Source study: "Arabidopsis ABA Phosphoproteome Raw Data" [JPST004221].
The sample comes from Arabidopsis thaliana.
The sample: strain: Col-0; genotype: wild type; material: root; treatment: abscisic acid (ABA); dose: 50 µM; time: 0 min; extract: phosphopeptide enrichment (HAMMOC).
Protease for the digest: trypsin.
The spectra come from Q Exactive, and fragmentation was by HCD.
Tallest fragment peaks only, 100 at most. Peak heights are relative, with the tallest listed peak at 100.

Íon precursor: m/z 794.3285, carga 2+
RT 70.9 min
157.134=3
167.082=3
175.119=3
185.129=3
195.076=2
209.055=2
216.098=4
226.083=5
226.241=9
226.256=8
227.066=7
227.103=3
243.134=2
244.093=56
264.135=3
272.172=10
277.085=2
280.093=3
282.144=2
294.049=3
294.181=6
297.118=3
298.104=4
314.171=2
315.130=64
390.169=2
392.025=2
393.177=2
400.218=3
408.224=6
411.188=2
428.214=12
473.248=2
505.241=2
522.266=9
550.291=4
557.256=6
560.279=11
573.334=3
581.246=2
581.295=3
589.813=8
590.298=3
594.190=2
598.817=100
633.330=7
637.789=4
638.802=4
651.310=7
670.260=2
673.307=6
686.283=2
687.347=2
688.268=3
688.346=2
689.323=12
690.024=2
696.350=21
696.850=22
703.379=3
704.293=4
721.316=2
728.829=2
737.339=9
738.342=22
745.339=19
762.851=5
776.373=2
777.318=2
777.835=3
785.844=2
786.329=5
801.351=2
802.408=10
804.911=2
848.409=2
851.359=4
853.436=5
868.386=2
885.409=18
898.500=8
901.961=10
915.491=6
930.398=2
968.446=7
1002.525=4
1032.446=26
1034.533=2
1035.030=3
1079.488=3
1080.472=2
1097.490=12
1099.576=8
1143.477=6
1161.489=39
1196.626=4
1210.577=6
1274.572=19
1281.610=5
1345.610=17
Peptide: S(+79.97)GS(+79.97)PPSLLESSNPR [high]
PTMs: phosphorylation on S1 and phosphorylation on S3
Chemical formula: C59H100N18O29P2
Calculated mass: 1586.6379 Da
Cleavages seen: 10 of 13
Precursor neutral mass: 1586.642 Da
Annotation:
175.119 y(1)
264.135 internal PPS-H2O
272.172 y(2)
282.144 internal PPS
294.049 b(3)-H3PO4
392.025 b(3)
473.248 y(4)
550.291 y(10)++
560.279 y(5)
589.813 y(11)-H2O++
598.817 y(11)++
633.330 y(12)-H3PO4++
673.307 y(12)-H2O++
688.268 b(7)-H3PO4
689.323 y(6)
745.339 parent-H3PO4++
801.351 b(8)-H3PO4
802.408 y(7)
915.491 y(8)
930.398 b(9)-H3PO4
1002.525 y(9)
1099.576 y(10)
1196.626 y(11)
1345.610 y(12)-H2O
Probable second peptide in the scan: DQALEM(+15.99)FSENNFK (2+, m/z 794.85): b(2) 244.093, y(2) 294.181, b(3) 315.130, y(3) 408.224, b(4) 428.214, y(4) 522.266, b(5) 557.256, y(5) 651.310, b(6) 704.293, y(6) 738.342, b(7) 851.359, y(7) 885.409, y(8) 1032.446, y(9) 1161.489, y(10) 1274.572